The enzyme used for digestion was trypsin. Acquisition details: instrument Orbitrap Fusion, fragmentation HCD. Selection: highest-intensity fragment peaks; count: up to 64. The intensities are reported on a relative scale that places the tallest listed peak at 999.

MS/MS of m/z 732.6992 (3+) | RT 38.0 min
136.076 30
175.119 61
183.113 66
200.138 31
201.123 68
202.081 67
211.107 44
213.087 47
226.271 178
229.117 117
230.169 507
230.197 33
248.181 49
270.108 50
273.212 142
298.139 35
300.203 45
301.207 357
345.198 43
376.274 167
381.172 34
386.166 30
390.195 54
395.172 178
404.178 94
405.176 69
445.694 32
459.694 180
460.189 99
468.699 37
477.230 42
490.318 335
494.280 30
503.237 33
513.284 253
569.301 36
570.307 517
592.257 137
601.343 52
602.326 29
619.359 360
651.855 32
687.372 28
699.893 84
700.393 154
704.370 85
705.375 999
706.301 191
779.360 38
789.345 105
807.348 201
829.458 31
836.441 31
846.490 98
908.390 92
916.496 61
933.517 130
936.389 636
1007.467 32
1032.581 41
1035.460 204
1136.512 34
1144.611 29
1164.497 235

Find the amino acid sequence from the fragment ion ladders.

With a charge of 3+, the precursor at m/z 732.6992 amounts to 2195.076 Da as a neutral molecule.

y ladder, read from the C-terminal end, beginning with water plus a proton (19.018):
y1 376.274: +357.256 = K(+229.16)
y2 490.318: +114.044 = N
y3 619.359: +129.041 = E
y5 846.490: +227.131 = tentatively A + R, or L/I + N, or Q + V, order unknown
y6 933.517: +87.027 = S
y7 1032.581: +99.064 = V
The whole peptide (MH+) lies 1163.50 above the last y ion, matching a gap that this step does not resolve

b series, read from the N-terminus, beginning at a proton (1.007):
b1 390.195: +389.188 = C(+57.02) with the terminal +229.16
b2 477.230: +87.035 = S
b3 592.257: +115.027 = D
b4 706.301: +114.044 = N
b5 807.348: +101.047 = T
b6 936.389: +129.041 = E
b7 1035.460: +99.071 = V
b8 1164.497: +129.037 = E

Reading, N- to C-terminus: [TMT6plex]-C[Carbamidomethyl]SDNTEVEVS<gap 227.131>ENK[TMT6plex] (unresolved stretches are given as masses).

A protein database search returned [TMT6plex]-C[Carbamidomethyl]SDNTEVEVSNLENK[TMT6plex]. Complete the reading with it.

227.131 Da is NL, whose residues add up to 227.127.
Calculated mass 2195.078 Da; observed 2195.076 Da.

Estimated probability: 0.99
Annotation: b6 = 936.389, intact tag = 230.169, y3 = 619.359, y2 = 490.318, b8 = 1164.497, b7 = 1035.460, b5 = 807.348, b4 = 706.301, y1 = 376.274, b3 = 592.257, y6 = 933.517, b5-H2O = 789.345, y5 = 846.490, a6 = 908.390, y6-NH3 = 916.496, b1 = 390.195, y3-H2O = 601.343, b2 = 477.230, y7 = 1032.581, a8 = 1136.512, a7 = 1007.467, y5-NH3 = 829.458, y3-NH3 = 602.326, y8-NH3 = 1144.611